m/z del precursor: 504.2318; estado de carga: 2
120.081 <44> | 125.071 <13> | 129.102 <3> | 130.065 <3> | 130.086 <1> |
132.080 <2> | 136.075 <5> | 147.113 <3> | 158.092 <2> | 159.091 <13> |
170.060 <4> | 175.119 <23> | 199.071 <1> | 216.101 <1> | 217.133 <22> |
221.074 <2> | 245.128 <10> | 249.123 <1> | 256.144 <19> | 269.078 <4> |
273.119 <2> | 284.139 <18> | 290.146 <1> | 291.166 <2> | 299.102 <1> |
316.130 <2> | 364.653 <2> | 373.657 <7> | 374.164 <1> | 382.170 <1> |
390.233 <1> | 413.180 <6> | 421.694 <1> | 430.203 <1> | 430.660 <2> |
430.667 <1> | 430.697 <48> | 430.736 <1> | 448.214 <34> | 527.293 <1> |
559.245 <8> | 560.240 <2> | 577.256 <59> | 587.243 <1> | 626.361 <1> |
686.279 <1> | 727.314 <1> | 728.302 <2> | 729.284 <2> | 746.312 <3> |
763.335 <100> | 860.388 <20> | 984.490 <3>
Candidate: FPWEGTDR (99%)
Modifications: none; Calculated mass: 1006.4508 Da; Precursor mass error: -1.8 ppm; Intensity explained: 87%; Order taken from the database: G5-T6
Interpreted peaks:
763.34	y6
577.26	y5
430.70	y7++
120.08	imm F
448.21	y4
175.12	y1
217.13	a2
860.39	y7
256.14	internal PW-CO
284.14	internal PW
159.09	imm W
245.13	b2
559.25	y5-H2O
373.66	y6-NH3++
413.18	internal PWE
746.31	y6-NH3
158.09	y1-NH3
316.13	internal WE
273.12	y2-NH3
382.17	y6++
686.28	internal PWEGTD
421.69	y7-H2O++
374.16	y3-NH3
430.20	y4-H2O
290.15	y2

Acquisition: Sample from Marchantia polymorpha. Digested with trypsin. MS instrument: Orbitrap Exploris 480 | fragmentation: HCD.